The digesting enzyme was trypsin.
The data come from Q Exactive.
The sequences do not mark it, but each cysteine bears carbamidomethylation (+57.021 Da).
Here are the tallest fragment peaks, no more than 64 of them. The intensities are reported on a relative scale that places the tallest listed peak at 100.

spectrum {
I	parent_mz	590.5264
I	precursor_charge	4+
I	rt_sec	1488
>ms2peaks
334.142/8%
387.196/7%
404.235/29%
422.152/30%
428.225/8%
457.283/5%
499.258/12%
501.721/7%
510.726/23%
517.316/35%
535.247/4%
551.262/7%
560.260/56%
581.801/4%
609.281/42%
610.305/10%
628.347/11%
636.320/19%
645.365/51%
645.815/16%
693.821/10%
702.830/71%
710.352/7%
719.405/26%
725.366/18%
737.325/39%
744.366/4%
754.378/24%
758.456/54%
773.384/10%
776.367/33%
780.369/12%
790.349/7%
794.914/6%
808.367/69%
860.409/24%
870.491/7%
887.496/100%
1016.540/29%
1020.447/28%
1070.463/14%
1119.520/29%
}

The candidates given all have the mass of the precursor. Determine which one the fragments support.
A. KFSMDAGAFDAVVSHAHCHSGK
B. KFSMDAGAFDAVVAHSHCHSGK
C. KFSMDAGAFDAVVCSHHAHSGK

It's C: KFSMDAGAFDAVVCSHHAHSGK. Matched b and y ions by option: 11 for A, 11 for B and 16 for C.

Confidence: 0.99
Peak identities:
internal AFD: 334.142
y7²⁺: 387.196
y4: 428.225
y5: 499.258
y9-H2O²⁺: 501.721
y9²⁺: 510.726
y10-H2O²⁺: 551.262
y10²⁺: 560.260
b5: 609.281
y6: 636.320
y13-H2O²⁺: 693.821
y13²⁺: 702.830
b7: 737.325
y7: 773.384
y14²⁺: 776.367
a8: 780.369
b8-H2O: 790.349
b8: 808.367
y8: 860.409
y9: 1020.447
b10: 1070.463
y10: 1119.520